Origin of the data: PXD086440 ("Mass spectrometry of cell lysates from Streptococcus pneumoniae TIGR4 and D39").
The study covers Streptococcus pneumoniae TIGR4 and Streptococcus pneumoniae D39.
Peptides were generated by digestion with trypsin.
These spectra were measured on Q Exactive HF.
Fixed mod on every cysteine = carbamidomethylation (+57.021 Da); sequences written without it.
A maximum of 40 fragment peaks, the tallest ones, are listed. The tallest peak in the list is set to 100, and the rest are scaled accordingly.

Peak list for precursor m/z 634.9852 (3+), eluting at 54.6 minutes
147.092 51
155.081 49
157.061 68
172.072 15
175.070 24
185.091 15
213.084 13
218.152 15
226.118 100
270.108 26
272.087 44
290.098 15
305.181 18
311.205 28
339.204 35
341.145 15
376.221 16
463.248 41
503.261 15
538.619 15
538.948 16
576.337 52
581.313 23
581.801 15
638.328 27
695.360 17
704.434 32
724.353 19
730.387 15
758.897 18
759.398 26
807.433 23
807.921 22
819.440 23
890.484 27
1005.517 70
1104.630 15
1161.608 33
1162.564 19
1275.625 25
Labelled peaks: y2 +AK (218.152), y3 +S (305.181), y4 +A (376.221), y5 +S (463.248), y6 +L (576.337), y7 +K (704.434), y9 +AD (890.484), y10 +D (1005.517), y10++ (503.261), y12 +GV (1161.608), y12++ (581.313), y13++ +N (638.328), y15++ +AL (730.387), y16++ +G (758.897), y17++ +P (807.433), y17+++ (538.619), b2 +SS (175.070), b3 +D (290.098), b2-H2O (157.061), b3-H2O (272.087), PG internal (155.081), NG internal (172.072), DP-CO internal (185.091), DP internal (213.084), PGA internal (226.118), DPG internal (270.108), PGAL internal (339.204), DPGA internal (341.145), y16++ isotope (759.398)
Leading candidate: SSDPGALNGVDADKLSASAK
How sure: 99%
Also possible: -
Elemental formula: C78H131N23O32; Calculated monoisotopic mass: 1901.9330 Da; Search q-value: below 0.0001; Protein: Aminopeptidase PepS (pepS, A0A0H2ZQA9); Residues: 105-124; Neutral mass: 1901.934 Da; Order not fixed by the main ion series: A6-L7, G9-V10, A12-D13, A19-K20